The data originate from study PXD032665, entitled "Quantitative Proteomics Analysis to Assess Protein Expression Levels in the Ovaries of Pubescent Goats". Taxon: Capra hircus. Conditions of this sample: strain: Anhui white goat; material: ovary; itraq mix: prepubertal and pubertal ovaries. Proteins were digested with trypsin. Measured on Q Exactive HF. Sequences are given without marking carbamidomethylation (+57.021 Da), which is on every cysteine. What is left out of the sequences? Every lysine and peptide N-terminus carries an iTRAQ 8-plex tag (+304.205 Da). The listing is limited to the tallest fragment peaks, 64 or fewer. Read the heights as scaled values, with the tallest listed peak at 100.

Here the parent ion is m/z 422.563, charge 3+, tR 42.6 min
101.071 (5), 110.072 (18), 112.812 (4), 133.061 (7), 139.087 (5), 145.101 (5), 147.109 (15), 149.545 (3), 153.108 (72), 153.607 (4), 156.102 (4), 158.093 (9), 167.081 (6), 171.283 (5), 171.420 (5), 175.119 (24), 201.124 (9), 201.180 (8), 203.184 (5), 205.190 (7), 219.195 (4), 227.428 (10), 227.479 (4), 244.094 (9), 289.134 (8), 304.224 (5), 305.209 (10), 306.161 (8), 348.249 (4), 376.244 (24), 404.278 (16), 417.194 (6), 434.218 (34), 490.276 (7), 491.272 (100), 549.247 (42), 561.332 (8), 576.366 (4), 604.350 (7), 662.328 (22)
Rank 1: ADILDQMR
Confidence in the match: 0.99
Monoisotopic mass: 1264.6752 Da
Matched intensity: 56%
Bonds covered: 7 of 7
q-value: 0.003
Observed mass: 1264.667 Da
Stretches of unproven order: none
Peak identities:
491.272 b2+
549.247 y4+
434.218 y3+
376.244 b1+
175.119 y1+
662.328 y5+
158.093 y1-NH3+
244.094 internal DQ
289.134 y2-NH3+
306.161 y2+
604.350 b3+
417.194 y3-NH3+
101.071 immonium Q
576.366 a3+
348.249 a1+